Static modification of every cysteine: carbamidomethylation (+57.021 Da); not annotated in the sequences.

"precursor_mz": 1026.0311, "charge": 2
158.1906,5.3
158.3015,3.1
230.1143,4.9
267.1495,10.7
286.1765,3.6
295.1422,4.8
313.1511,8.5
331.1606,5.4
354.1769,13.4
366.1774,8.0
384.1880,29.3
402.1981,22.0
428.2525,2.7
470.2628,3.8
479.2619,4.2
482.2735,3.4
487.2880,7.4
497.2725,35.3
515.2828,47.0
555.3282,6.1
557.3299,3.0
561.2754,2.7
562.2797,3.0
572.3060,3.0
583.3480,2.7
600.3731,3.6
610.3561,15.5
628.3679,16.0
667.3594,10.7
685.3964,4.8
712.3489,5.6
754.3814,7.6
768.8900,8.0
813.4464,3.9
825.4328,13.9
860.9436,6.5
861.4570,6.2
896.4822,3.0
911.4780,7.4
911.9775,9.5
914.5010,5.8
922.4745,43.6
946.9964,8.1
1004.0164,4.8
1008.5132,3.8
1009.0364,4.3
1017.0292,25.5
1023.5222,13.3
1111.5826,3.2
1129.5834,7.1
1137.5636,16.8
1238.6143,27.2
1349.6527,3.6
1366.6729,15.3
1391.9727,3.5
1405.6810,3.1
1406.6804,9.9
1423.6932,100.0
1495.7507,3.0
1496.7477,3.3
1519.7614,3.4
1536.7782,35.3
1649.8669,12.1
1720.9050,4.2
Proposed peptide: no reliable match

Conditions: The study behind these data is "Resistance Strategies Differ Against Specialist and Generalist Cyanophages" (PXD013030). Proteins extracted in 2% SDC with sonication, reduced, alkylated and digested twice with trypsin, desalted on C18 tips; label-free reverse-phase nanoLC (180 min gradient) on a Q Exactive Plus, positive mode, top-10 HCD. Conditions of this sample: organism: Synechococcus; treatment: cyanophage infection. For digestion, trypsin was used. These are HCD spectra.